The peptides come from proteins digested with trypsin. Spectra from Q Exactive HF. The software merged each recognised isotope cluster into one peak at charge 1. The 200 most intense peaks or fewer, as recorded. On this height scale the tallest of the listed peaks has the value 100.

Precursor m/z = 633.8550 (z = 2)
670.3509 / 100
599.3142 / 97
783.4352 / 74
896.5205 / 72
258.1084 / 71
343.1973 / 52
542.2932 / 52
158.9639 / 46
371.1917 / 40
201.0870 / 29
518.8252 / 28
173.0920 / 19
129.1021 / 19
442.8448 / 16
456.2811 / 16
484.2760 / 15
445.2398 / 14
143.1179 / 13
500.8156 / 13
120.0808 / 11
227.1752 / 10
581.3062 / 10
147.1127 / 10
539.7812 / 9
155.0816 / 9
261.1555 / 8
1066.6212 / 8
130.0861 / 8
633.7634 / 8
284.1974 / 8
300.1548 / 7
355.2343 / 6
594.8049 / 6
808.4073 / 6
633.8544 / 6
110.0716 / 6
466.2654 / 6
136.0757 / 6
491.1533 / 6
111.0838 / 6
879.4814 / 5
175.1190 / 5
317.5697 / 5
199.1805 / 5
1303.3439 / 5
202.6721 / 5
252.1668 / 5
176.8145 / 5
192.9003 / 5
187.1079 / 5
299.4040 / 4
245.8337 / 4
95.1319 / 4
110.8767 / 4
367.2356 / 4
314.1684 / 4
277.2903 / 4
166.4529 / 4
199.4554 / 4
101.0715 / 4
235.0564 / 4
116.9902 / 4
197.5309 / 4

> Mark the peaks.
147.1127 = y1, 445.2398 = y5, 542.2932 = y6, 599.3142 = y7, 670.3509 = y8, 783.4352 = y9, 896.5205 = y10, 1066.6212 = y12, 201.0870 = b2, 258.1084 = b3, 371.1917 = b4, 484.2760 = b5, 129.1021 = y1-H2O, 130.0861 = y1-NH3, 187.1079 = y2-NH3, 581.3062 = y7-H2O, 466.2654 = b5-H2O, 173.0920 = a2, 343.1973 = a4, 456.2811 = a5, 633.8544 = prec++, 155.0816 = int GP, 199.1805 = int II-CO, 227.1752 = int II, 284.1974 = int GII, 300.1548 = int EGI, 355.2343 = int IIAG

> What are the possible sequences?
AEGIIIAGPPGSGK [0.99]

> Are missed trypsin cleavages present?
It has none.